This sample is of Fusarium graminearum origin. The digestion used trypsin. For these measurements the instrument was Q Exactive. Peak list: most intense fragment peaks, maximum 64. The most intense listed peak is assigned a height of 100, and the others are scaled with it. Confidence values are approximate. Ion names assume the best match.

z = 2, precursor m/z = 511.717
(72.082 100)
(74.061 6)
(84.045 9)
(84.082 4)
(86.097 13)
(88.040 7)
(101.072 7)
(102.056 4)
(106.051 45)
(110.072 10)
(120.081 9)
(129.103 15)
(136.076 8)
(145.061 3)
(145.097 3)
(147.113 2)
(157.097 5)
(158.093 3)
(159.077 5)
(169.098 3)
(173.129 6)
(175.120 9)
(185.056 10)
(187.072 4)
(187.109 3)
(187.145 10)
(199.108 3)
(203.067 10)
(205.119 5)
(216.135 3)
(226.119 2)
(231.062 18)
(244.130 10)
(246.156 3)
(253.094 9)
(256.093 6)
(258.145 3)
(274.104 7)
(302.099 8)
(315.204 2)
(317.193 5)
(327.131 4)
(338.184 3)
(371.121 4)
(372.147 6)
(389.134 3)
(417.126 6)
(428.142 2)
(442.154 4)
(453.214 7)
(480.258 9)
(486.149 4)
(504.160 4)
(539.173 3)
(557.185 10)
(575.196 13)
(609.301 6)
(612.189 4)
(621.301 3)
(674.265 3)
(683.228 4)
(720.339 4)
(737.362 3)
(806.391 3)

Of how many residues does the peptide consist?
11 residues.

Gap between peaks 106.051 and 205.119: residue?
It works out to 99.068, which fits valine (V) (residue mass 99.068).

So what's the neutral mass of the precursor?
The neutral mass is 1021.419 Da, from (m/z − 1.00728) × 2.

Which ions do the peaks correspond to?
y1	106.051
y2	205.119
b2	231.062
b3	302.099
b4	417.126
b5	504.160
b6	575.196
b7	674.265
y2-18	187.109
y3-18	244.130
b5-18	486.149
b6-18	557.185
a1	88.040
a2	203.067
a3	274.104
a4	389.134
int. GV-28	129.103
int. SG	145.061
int. GV	157.097
int. SA	159.077
int. DA	187.072
int. SAV	258.145
immonium V	72.082

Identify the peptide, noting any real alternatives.
DDADSAVSGVS (very strong, 99%)

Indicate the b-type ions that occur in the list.
b2, b3, b4, b5, b6 and b7.

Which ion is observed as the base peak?
Peak at m/z 72.082, assigned immonium V: the immonium ion of valine.

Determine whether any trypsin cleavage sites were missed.
None were missed.

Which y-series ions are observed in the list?
y1 and y2.